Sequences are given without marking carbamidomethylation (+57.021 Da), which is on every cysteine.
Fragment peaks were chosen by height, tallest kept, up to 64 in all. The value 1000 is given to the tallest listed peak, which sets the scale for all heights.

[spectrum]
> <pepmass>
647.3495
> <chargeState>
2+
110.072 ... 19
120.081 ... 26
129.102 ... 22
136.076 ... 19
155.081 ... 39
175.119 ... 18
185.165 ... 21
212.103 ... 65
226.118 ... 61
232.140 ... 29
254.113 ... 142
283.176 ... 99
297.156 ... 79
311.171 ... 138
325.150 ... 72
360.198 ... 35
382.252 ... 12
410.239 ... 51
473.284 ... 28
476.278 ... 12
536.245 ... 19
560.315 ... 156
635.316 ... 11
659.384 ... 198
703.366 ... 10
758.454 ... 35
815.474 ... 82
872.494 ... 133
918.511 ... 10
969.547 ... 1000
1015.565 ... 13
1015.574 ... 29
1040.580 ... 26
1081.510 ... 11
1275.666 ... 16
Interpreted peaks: 175.119 is y1 | 232.140 is y2 | 360.198 is y3 | 473.284 is y4 | 560.315 is y5 | 659.384 is y6 | 758.454 is y7 | 815.474 is y8 | 872.494 is y9 | 969.547 is y10 | 1040.580 is y11 | 254.113 is b3 | 325.150 is b4 | 536.245 is b7 | 635.316 is b8 | 155.081 is a2 | 226.118 is a3 | 297.156 is a4 | 212.103 is int PGG | 311.171 is int AAAP | 410.239 is int PGGVV
First choice: [Gln->pyro-Glu]-QAAAPGGVVSLQGR, very strong, 99%
Modifications: cyclisation to pyroglutamate on the N-terminus; Elemental formula: C55H92N18O18; Error: +0.6 ppm; Backbone bonds with an ion: 11 of 13; Source protein: AT-hook motif nuclear-localized protein 20 (AHL20, Q8GWQ2); Organism: Arabidopsis thaliana; Observed mass: 1292.684 Da; Residues whose order the peaks leave open: Q1-A3

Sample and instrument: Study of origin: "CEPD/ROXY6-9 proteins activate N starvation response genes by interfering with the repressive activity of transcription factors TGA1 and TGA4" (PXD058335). In terms of species, the sample is from Arabidopsis thaliana. Experimental condition: strain: Col-0; material: root; treatment: biotin 150 µM, 1 h; extract: streptavidin pull-down of biotinylated proteins. Peptides were produced with trypsin as the protease. The instrument in this experiment was Q Exactive HF. The software merged each recognised isotope cluster into one peak at charge 1.